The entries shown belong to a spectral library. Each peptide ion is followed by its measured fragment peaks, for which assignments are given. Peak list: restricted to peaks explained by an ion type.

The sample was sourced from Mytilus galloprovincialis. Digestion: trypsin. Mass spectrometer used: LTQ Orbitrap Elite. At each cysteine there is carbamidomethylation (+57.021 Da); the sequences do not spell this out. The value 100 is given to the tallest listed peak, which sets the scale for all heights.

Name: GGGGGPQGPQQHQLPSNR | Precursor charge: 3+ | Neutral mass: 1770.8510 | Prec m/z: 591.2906
[1262.6318, 14] [y11 isotope];
[1261.6384, 10] [y11];
[979.5024, 24] [y8];
[851.4463, 51] [y7];
[714.3888, 64] [y6];
[697.3630, 11] [y6-NH3];
[586.3297, 55] [y5];
[473.2458, 100] [y4];
[456.2188, 18] [y4-NH3];
[411.1979, 8] [QGPQ internal];
[379.2071, 10] [HQL internal];
[354.1772, 10] [PQQ internal];
[286.1144, 5] [b5];
[283.1400, 19] [GPQ internal];
[272.1346, 7] [y2-NH3];
[212.1019, 4] [GGP internal];
[175.1192, 23] [y1];
[172.0720, 19] [b3];
[115.0502, 21] [b2];
[110.0709, 63] [H immonium];
[101.0699, 17] [Q immonium]
END
ID confidence: 0.99